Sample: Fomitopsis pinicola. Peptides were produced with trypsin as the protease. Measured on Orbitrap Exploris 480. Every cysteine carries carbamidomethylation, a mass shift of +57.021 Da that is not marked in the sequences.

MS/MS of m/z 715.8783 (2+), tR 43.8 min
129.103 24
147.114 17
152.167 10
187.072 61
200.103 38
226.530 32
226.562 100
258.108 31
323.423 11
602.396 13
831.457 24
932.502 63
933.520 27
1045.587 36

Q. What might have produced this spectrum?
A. GEAQITNDGATILK (confidence 0.99)

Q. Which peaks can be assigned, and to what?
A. 932.502 (y9), 187.072 (b2), 200.103 (internal-AQ), 1045.587 (y10), 258.108 (b3), 129.103 (y1-H2O), 831.457 (y8), 147.114 (y1), 602.396 (y6)

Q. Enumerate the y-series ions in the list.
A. y1, y6, y8, y9 and y10.

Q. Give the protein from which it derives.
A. T-complex protein 1 subunit eta (DAEQUDRAFT_662641, A0A165TCB5, Daedalea quercina), residues 59 to 72; number of other genes with the same peptide: 1.

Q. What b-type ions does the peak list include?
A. b2 and b3.